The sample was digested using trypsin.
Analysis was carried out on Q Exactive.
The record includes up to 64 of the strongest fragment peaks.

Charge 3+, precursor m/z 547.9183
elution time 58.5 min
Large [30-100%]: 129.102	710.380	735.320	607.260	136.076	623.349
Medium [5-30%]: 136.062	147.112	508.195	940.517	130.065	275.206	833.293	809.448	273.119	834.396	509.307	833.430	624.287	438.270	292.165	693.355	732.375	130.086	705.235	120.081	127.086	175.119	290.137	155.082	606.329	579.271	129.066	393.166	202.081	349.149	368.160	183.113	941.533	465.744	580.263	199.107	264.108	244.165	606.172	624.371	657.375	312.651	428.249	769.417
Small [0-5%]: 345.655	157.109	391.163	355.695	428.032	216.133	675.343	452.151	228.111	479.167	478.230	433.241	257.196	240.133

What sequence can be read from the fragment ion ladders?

From precursor m/z 547.9183 and charge 3+, the neutral mass comes to 1640.733 Da.

y ions, from the C-terminus, starting at water plus a proton (19.018):
y1 147.112: +128.094 = K
y2 275.206: +128.094 = K
y3 438.270: +163.064 = Y
y4 509.307: +71.037 = A
y5 623.349: +114.042 = N
y6 710.380: +87.031 = S
y7 809.448: +99.068 = V
Subtracting the last y ion from MH+: 832.29 = an open gap

For the b series, read from the N-terminus and start from a proton (1.007):
b ion 606.172: +605.165 = an open gap
b ion 705.235: +99.063 = V
b ion 833.293: +128.058 = Q

These singly charged ions give only part of the sequence: [605.165]VQVSNAYKK.

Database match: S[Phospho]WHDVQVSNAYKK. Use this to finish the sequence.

605.165 = S[Phospho]WHD (calculated 605.164)
Calculated mass 1640.735 Da; observed 1640.733 Da.

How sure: 0.99
Interpreted peaks: 129.102 is y(1)-H2O, 130.086 is y(1)-NH3, 136.076 is imm. Y, 147.112 is y(1), 202.081 is internal SN, 257.196 is y(2)-H2O, 273.119 is internal SNA, 275.206 is y(2), 292.165 is internal YK, 349.149 is internal NAY, 355.695 is y(6)²⁺, 368.160 is b(6)-H3PO4²⁺, 393.166 is b(3)-H3PO4, 438.270 is y(3), 508.195 is b(4)-H3PO4, 509.307 is y(4), 606.172 is b(4), 606.329 is y(5)-NH3, 607.260 is b(5)-H3PO4, 623.349 is y(5), 693.355 is y(6)-NH3, 705.235 is b(5), 710.380 is y(6), 735.320 is b(6)-H3PO4, 809.448 is y(7), 833.293 is b(6), 834.396 is b(7)-H3PO4